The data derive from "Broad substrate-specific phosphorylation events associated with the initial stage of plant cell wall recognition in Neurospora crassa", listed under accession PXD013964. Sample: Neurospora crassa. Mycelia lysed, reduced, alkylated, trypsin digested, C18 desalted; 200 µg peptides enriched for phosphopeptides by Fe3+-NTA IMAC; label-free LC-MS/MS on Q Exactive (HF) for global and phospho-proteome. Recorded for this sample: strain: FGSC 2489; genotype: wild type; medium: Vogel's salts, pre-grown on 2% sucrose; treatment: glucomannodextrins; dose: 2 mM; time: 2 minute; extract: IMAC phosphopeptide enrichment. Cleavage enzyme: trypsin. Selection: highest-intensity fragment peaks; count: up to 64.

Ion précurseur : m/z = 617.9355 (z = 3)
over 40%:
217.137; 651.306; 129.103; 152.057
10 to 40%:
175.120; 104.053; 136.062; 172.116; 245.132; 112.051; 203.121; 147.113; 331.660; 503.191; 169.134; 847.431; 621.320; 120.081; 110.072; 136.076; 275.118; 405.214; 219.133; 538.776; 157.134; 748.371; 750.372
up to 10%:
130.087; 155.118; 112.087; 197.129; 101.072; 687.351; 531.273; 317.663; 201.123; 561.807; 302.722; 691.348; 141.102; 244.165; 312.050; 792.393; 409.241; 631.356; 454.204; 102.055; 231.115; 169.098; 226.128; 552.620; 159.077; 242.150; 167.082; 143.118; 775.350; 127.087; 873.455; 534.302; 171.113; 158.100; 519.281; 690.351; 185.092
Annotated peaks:
y1 +R: 175.120
y7: 651.306
y8 +V: 750.372
y9 +P: 847.431
b7 2+: 503.191
b4-H3PO4 2+: 275.118
b5-H3PO4 2+: 331.660
b7-H3PO4 2+: 454.204
immonium M: 104.053
immonium R-NH3: 112.087
Best hit: RRS[Phospho]S[Phospho]LMNPVGASSSSR
P(correct): 90%
Monoisotopic mass: 1850.7860 Da | Bond coverage: 4 of 15 | Protein's organism: Neurospora crassa | Precursor neutral mass: 1850.785 Da